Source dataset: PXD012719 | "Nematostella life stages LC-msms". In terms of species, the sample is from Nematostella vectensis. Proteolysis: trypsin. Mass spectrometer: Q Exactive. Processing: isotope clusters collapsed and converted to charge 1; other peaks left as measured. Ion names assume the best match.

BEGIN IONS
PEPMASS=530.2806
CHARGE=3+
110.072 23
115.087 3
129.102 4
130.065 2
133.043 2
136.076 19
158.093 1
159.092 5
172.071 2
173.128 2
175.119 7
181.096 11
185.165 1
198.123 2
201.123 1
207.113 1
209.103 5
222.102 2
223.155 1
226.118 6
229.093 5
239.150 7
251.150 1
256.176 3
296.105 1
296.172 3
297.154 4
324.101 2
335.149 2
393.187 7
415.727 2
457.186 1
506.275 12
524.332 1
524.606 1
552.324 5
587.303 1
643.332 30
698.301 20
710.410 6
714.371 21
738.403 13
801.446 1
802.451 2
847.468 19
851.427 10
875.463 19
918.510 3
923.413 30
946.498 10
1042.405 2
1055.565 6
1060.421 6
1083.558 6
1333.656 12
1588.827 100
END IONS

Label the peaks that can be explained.
175.119  y1 +R
393.187  y3 +SM
506.275  y4 +I
643.332  y5 +H
714.371  y6 +A
851.427  y7 +H
1333.656  y11
256.176  b2 +VR
552.324  b5 +PQA
738.403  b6 +W
875.463  b7 +H
946.498  b8 +A
1083.558  b9 +H
158.093  y1-17
239.150  b2-17
524.332  a5
710.410  a6
847.468  a7
918.510  a8
1055.565  a9
524.606  p-17^3+
1588.827  p
173.128  internal IS-28
198.123  internal PQ-28
201.123  internal IS
209.103  internal HA
223.155  internal HI-28
226.118  internal PQ
251.150  internal HI
297.154  internal PQA
110.072  imm. H
159.092  imm. W

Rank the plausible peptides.
VRPQAWHAHISMR
Assignment confidence: confident, 99%
Other candidates: -

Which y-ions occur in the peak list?
y1, y3, y4, y5, y6, y7 and y11.